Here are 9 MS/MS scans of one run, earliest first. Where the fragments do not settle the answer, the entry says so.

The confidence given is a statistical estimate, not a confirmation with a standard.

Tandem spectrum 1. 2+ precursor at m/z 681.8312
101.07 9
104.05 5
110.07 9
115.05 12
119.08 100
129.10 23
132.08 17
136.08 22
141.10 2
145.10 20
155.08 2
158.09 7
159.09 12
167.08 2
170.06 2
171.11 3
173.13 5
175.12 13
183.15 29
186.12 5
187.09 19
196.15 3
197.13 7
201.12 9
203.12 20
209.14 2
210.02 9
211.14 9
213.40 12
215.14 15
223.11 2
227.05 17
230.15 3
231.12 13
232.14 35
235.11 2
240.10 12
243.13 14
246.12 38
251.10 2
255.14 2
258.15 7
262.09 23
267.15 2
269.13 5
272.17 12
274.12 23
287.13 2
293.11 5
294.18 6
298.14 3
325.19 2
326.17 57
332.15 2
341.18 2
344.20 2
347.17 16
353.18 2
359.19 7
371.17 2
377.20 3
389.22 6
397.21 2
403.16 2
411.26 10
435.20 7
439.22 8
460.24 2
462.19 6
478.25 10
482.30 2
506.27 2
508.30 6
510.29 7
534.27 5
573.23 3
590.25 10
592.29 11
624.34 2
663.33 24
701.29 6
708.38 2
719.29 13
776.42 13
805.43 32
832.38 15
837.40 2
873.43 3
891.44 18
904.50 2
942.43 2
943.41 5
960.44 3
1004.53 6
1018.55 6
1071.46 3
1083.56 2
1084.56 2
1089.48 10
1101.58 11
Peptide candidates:
  TC[Carbamidomethyl]PLDIANTETK [90%]
Matched intensity: 16%
Bond coverage: 8 of 11
Specificity: one end was not made by the enzyme
Identified fragments: y3 = 377.20, y4 = 478.25, y5 = 592.29, y6 = 663.33, y7 = 776.42, y8 = 891.44, y9 = 1004.53, y10 = 1101.58, b2 = 262.09, y1-H2O = 129.10, y2-H2O = 230.15, y3-H2O = 359.19, y4-H2O = 460.24, y8-H2O = 873.43, y10-H2O = 1083.56, y10-NH3 = 1084.56

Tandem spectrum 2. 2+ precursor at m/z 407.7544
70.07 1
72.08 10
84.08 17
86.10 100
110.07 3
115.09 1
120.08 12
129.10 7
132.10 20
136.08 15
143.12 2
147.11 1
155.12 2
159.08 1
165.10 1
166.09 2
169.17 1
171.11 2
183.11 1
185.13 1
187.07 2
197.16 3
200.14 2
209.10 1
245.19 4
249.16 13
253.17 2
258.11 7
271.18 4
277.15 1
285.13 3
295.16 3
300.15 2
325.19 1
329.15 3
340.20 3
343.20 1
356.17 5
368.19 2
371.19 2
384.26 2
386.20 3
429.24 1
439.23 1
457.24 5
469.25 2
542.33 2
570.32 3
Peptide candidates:
  KAADALLL [99%]
Matched intensity: 65%
Bond coverage: 6 of 7
Specificity: one end was not made by the enzyme
Identified fragments: y1 = 132.10, y2 = 245.19, b2 = 200.14, b3 = 271.18, b4 = 386.20, b5 = 457.24, b6 = 570.32, b2-NH3 = 183.11, b3-H2O = 253.17, b4-H2O = 368.19, b5-H2O = 439.23, b6-NH3 2+ = 277.15, a5 = 429.24, a6 = 542.33, int(AD-CO) = 159.08, int(AL) = 185.13, int(AD) = 187.07, int(AAD) = 258.11, int(DAL) = 300.15, int(AADA) = 329.15, int(ADAL) = 371.19, Imm-K-NH3 = 84.08, Imm-L/I = 86.10

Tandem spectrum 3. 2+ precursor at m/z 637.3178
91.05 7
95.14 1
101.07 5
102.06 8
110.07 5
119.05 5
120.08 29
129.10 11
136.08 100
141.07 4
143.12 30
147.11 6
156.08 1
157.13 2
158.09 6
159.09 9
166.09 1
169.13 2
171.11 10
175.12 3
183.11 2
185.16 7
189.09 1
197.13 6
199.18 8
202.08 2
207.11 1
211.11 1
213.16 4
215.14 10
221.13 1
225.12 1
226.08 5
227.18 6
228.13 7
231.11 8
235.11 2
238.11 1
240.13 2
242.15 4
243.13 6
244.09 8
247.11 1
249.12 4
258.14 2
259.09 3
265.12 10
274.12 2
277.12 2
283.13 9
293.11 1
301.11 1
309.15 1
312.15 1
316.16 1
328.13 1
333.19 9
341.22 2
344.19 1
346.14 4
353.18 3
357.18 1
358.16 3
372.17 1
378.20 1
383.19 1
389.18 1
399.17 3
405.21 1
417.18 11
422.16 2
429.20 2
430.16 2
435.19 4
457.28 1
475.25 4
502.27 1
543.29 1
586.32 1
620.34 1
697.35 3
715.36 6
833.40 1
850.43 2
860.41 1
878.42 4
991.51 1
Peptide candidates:
  KNTLEEYIYT [85%]
  anything else [15%]
Matched intensity: 33%
Bond coverage: 6 of 9
Specificity: one end was not made by the enzyme
Identified fragments: y2 = 283.13, b3 = 344.19, b4 = 457.28, b5 = 586.32, b6 = 715.36, b7 = 878.42, b8 = 991.51, y1-H2O = 102.06, y2-H2O = 265.12, y3-H2O = 378.20, b6-H2O = 697.35, b7-H2O = 860.41, a7 = 850.43, int(LEE) = 372.17, int(EEY) = 422.16, Imm-Y = 136.08

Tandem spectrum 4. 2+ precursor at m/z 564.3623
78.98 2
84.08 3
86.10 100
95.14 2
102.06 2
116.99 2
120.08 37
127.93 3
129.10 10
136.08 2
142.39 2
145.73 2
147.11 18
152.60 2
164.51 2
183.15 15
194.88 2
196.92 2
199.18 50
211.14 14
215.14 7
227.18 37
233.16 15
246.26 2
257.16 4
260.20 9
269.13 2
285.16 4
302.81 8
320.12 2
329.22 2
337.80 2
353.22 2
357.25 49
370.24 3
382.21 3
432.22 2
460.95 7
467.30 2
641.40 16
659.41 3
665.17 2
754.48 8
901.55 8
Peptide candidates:
  IIFLGGGLPLK [99%]
Matched intensity: 80%
Bond coverage: 6 of 10
Specificity: one end was not made by the enzyme
Identified fragments: y1 = 147.11, y2 = 260.20, y3 = 357.25, y7 = 641.40, y8 = 754.48, y9 = 901.55, b2 = 227.18, y1-H2O = 129.10, a2 = 199.18, int(LP-CO) = 183.15, int(LP) = 211.14, int(LGGG) = 285.16, Imm-K-NH3 = 84.08, Imm-L/I = 86.10, Imm-F = 120.08

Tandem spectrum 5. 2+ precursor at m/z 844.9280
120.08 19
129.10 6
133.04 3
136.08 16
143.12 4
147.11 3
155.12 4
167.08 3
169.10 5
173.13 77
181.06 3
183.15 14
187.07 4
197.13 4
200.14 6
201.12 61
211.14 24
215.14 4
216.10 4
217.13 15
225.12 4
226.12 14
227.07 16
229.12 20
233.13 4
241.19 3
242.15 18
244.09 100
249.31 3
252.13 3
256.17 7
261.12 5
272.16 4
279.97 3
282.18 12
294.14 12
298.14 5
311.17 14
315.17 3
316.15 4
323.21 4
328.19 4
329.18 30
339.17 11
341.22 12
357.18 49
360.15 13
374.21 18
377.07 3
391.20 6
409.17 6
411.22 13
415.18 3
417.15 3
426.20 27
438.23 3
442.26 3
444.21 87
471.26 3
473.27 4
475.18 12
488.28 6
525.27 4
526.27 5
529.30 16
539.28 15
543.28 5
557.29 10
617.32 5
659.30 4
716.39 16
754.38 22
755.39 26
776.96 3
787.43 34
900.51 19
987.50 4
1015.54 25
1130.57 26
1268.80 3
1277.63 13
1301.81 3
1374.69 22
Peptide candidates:
  SINPFDDIAVEEAIR [99%]
Matched intensity: 32%
Bond coverage: 10 of 14
Specificity: one end was not made by the enzyme
Identified fragments: y4 = 488.28, y5 = 617.32, y6 = 716.39, y7 = 787.43, y8 = 900.51, y9 = 1015.54, y10 = 1130.57, y11 = 1277.63, y12 = 1374.69, b2 = 201.12, b3 = 315.17, y4-NH3 = 471.26, b3-NH3 = 298.14, a2 = 173.13, int(PFD) = 360.15, int(DDIA) = 415.18, int(PFDD) = 475.18, int(PFDDIA) = 659.30, Imm-F = 120.08

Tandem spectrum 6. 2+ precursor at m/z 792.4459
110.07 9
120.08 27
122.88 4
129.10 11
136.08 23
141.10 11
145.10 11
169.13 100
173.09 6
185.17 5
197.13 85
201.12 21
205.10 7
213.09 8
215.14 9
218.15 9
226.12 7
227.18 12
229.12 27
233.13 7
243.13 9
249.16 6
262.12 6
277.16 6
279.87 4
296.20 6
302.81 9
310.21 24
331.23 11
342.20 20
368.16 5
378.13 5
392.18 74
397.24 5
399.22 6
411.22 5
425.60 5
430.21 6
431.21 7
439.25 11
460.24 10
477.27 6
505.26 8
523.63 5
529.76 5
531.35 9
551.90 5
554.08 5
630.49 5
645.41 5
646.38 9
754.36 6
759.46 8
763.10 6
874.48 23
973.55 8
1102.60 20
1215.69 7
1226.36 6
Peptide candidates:
  TAPVIEVDIDSLLAK [99%]
Matched intensity: 20%
Bond coverage: 10 of 14
Specificity: one end was not made by the enzyme
Identified fragments: y2 = 218.15, y3 = 331.23, y5 = 531.35, y6 = 646.38, y7 = 759.46, y8 = 874.48, y9 = 973.55, y10 = 1102.60, y11 = 1215.69, b2 = 173.09, y1-H2O = 129.10, y2-NH3 = 201.12, a2 = 145.10

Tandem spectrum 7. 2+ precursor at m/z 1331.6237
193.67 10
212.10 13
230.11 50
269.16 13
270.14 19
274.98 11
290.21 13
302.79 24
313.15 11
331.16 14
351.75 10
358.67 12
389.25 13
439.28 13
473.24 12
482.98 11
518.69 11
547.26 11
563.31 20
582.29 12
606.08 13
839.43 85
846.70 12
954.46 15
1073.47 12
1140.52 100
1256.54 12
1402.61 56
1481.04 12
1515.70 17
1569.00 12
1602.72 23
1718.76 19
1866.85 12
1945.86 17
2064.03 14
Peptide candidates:
  SVTQTTVEVDSLFDGEDFESSLTR [90%]
Matched intensity: 62%
Bond coverage: 9 of 23
Specificity: one end was not made by the enzyme
Identified fragments: y3 = 389.25, y5 = 563.31, y7 = 839.43, y8 = 954.46, y10 = 1140.52, y12 = 1402.61, y13 = 1515.70, y14 = 1602.72, y17 = 1945.86, b3-H2O = 270.14, int(TQ-H2O) = 212.10, int(TQ) = 230.11, int(TQT-H2O) = 313.15, int(TQT) = 331.16

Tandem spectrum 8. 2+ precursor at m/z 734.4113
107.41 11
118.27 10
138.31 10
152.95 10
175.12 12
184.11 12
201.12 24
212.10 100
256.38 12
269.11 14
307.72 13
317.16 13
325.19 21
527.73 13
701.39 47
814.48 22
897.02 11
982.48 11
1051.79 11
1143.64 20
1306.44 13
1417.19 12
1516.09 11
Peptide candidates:
  PNLSELIGEVIGAR [90%]
Matched intensity: 60%
Bond coverage: 5 of 13
Specificity: one end was not made by the enzyme
Identified fragments: y1 = 175.12, y7 = 701.39, y8 = 814.48, y11 = 1143.64, b2 = 212.10, b3 = 325.19, a2 = 184.11, int(LS) = 201.12

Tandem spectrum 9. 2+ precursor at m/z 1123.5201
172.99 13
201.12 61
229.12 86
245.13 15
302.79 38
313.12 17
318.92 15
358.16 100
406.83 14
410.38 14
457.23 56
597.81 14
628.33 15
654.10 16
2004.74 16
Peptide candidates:
  DIEVVAVNDPFISNDYAAYM [60%]
  anything else [40%]
Identified fragments: y2 = 313.12, b2 = 229.12, b3 = 358.16, b4 = 457.23, a2 = 201.12, int(PF) = 245.13

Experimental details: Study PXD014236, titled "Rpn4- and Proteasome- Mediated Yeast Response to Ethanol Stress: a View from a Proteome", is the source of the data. The sample under study is from Saccharomyces cerevisiae. Proteins were digested with trypsin. For these measurements the instrument was Q Exactive HF.